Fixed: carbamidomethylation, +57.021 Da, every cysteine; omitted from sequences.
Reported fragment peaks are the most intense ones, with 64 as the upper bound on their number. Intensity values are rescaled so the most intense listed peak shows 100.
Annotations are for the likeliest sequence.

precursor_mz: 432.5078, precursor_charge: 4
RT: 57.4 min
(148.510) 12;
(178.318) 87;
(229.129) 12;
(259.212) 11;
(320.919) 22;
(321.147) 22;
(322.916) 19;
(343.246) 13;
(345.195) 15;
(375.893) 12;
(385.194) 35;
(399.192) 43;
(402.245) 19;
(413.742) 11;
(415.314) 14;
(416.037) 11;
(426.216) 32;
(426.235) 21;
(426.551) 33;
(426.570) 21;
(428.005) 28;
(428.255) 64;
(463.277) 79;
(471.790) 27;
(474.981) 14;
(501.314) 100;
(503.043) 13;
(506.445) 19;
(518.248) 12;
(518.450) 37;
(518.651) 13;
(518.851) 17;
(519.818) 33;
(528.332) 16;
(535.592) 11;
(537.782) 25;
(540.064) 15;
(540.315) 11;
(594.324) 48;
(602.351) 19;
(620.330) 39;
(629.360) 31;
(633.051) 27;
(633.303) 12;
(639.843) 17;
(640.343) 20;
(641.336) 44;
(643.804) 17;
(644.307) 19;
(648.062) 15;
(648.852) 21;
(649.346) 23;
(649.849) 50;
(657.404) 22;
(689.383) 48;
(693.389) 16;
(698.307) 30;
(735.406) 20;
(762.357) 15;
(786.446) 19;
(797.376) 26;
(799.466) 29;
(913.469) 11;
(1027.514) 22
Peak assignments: 602.35 [y5], 689.38 [y6 +S], 345.20 [y6++], 343.25 [z3 +VLK], 786.45 [z7], 735.41 [z13++], 413.74 [b7++], 463.28 [b8++ +V], 519.82 [b9++ +L], 375.89 [b10+++ +S], 259.21 [c2 +KI], 415.31 [c3 +R], 471.79 [c8++], 528.33 [c9++ +L], 629.36 [c11++ +SD], 693.39 [c12++ +Q], 799.47 [c14++ +VL], 428.01 [precursor-H2O++++], 428.26 [precursor-NH3++++]
Interpretation: KIREEGIVLSDQVLK (prob. 0.99)
Mods: none; Precursor mass error: +1.9 ppm; Bonds covered: 9 of 14; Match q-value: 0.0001

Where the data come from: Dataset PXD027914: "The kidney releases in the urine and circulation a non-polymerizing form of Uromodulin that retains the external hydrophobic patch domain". Experimental condition: organism: Homo sapiens; method: Orbitrap Fusion Lumos, trypsin digest, EThcD. Digestion enzyme: trypsin. Note that fragmentation was by EThcD.